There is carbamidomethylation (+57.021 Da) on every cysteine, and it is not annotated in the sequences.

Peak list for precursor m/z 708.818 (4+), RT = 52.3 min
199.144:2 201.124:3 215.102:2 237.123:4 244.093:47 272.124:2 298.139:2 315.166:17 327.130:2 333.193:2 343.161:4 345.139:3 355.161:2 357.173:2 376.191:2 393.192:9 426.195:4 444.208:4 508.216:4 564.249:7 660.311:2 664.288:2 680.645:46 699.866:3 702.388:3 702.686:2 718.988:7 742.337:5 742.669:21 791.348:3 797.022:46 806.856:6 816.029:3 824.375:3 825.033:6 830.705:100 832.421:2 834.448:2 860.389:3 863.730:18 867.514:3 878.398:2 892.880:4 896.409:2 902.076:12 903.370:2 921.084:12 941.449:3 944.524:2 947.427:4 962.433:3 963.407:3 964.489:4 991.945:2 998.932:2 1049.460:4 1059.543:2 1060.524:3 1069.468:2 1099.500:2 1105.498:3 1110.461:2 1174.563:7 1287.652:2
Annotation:
393.192  y(3)
508.216  y(4)
564.249  y(9)++
664.288  y(11)++
742.337  y(13)++
806.856  y(14)++
892.880  y(16)++
680.645  y(18)+++
718.988  y(19)+++
742.669  y(20)+++
797.022  y(21)+++
830.705  y(22)+++
863.730  y(23)+++
902.076  y(24)+++
921.084  y(25)+++
244.093  b(3)
343.161  b(4)
444.208  b(5)
1110.461  y(9)-NH3
1069.468  y(19)-NH3++
426.195  b(5)-H2O
315.166  a(4)
201.124  int. VT
215.102  int. DV
272.124  int. GDV
Best candidate: AGDVTYADVRGDEGVAEFSNRDDMSR, high
Formula: C115H178N36O46S | Theoretical neutral mass: 2831.2417 Da | Explained intensity: 78% | Backbone bonds with an ion: 15 of 25 | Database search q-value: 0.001 | Protein: Similar to arginine/serine-rich splicing factor 7 (Esi_0638_0002, D7G5E4) | Precursor neutral mass: 2831.243 Da | Order not shown by the fragments: V9-R10, G11-D12, G14-V15, A16-E17, F18-D22, M24-R26

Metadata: Species sampled: Ectocarpus siliculosus. Recorded for this sample: strain: Ec32; material: histones from isolated nuclei; extract: acid-extracted histones, SDS-PAGE gel band, protease digest. Digested with trypsin. Spectra from Q Exactive HF-X, fragmentation method HCD.